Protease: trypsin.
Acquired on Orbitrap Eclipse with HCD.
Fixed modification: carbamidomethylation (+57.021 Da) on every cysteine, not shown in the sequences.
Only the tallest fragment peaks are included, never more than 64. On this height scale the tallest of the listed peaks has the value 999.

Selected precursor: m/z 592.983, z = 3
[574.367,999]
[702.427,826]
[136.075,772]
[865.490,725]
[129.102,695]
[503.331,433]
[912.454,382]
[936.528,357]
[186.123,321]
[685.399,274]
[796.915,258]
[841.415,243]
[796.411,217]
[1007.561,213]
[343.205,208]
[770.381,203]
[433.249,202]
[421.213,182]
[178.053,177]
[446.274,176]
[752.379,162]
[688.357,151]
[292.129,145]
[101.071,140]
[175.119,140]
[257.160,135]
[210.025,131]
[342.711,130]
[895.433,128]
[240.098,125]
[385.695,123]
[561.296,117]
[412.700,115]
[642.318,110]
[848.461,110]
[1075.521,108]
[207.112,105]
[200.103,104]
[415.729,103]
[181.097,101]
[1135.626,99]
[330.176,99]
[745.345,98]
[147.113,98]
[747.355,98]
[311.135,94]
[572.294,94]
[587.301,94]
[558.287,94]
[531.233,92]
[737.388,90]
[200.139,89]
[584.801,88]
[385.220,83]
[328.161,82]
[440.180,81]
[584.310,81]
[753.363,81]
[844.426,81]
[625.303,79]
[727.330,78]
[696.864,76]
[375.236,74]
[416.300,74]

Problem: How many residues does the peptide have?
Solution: Length: 16 residues.

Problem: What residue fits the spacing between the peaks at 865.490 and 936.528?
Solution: The difference is 71.038, which corresponds to alanine (A), residue mass 71.037.

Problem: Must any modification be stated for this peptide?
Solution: No, none.

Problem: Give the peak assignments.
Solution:
ion	m/z
Q immonium	101.071
y1-H2O	129.102
Y immonium	136.075
y1	147.113
b2	186.123
int. AQ	200.103
y3-NH3^2	200.139
b3	257.160
int. YQ	292.129
int. AQQ	328.161
y6-H2O^2	342.711
y6-NH3^2	343.205
b4	385.220
b7^2	385.695
b8-NH3^2	412.700
y3	416.300
b8^2	421.213
y7^2	433.249
y4	503.331
y5	574.367
prec-NH3^3	587.301
b6-NH3	625.303
b6	642.318
y6-NH3	685.399
y12-NH3^2	688.357
y12^2	696.864
y6	702.427
b7-H2O	752.379
b7-NH3	753.363
b7	770.381
y14^2	796.411
y14^2 13C	796.915
b8	841.415
y7-NH3	848.461
y7	865.490
b9-NH3	895.433
b9	912.454
y8	936.528
y9	1007.561
b10	1075.521
y10	1135.626

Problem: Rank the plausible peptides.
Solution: GKAQQEQAAYQASLRK [high, 99%]

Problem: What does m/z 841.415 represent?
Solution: m/z 841.415 is due to b8, that is, the first 8 residues (GKAQQEQA), charge 1+.

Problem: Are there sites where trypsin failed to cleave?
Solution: Yes; the enzyme missed 2, after K2 and R15.